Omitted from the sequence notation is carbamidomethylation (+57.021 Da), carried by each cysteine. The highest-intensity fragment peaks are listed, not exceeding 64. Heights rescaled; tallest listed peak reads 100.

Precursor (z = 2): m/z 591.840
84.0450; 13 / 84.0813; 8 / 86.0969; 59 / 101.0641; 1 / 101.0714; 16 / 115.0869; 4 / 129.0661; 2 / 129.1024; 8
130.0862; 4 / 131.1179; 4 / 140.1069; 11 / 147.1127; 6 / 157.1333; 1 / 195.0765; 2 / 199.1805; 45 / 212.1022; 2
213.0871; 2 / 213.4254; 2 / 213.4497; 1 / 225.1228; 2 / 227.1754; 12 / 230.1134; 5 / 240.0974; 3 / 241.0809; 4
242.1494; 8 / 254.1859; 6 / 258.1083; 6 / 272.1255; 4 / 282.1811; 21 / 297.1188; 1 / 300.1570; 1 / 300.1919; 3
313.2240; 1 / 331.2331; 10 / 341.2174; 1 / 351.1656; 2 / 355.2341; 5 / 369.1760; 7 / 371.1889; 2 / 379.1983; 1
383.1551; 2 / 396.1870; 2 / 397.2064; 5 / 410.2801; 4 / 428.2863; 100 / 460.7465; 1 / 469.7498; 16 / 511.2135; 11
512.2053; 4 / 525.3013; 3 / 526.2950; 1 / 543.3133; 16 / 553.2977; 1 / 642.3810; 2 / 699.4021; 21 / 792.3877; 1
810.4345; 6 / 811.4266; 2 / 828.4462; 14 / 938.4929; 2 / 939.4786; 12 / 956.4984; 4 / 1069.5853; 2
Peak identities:
| m/z | ion |
|---|---|
| 147.1127 | y(1) |
| 331.2331 | y(2) |
| 428.2863 | y(3) |
| 543.3133 | y(4) |
| 642.3810 | y(5) |
| 699.4021 | y(6) |
| 828.4462 | y(7) |
| 956.4984 | y(8) |
| 1069.5853 | y(9) |
| 227.1754 | b(2) |
| 355.2341 | b(3) |
| 129.1024 | y(1)-H2O |
| 130.0862 | y(1)-NH3 |
| 313.2240 | y(2)-H2O |
| 525.3013 | y(4)-H2O |
| 810.4345 | y(7)-H2O |
| 811.4266 | y(7)-NH3 |
| 938.4929 | y(8)-H2O |
| 939.4786 | y(8)-NH3 |
| 469.7498 | y(8)-H2O^2+ |
| 199.1805 | a(2) |
| 213.0871 | internal DP |
| 230.1134 | internal QE-CO |
| 240.0974 | internal QE-H2O |
| 242.1494 | internal LQ |
| 254.1859 | internal PK(+56.03)-CO |
| 258.1083 | internal QE |
| 272.1255 | internal GVD |
| 282.1811 | internal PK(+56.03) |
| 369.1760 | internal GVDP |
| 371.1889 | internal LQE |
| 397.2064 | internal DPK(+56.03) |
| 84.0450 | Imm-E-H2O |
| 84.0813 | Imm-K-NH3 |
| 86.0969 | Imm-L/I |
| 101.0714 | Imm-Q |
Candidate peptides:
#1 ILQEGVDPK(+56.03)K, probability 90%
Chemical formula: C53H91N13O17
Theoretical neutral mass: 1181.6656 Da
Cleavages seen: 9 of 9
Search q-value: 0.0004
Precursor neutral mass: 1181.665 Da
Order not shown by the fragments: none

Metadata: Origin (species): Mus musculus. The study follows how protein lysine acetylation changes during differentiation of mouse 3T3-L1 preadipocytes into mature adipocytes. Cells were sampled at the start of differentiation (day 0), an intermediate stage (day 5) and a terminal stage (day 10) in triplicate, and acetylated peptides were enriched and quantified label-free. Urea lysis, reduction, alkylation, trypsin digestion; acetyl-lysine peptide immunoaffinity enrichment (PTMScan kit); label-free nano-LC (C18, 170 min gradient) on Q Exactive HF, positive mode, data-dependent top 10 acquisition. Proteolytic enzyme: trypsin. Mass spectrometer: Q Exactive HF.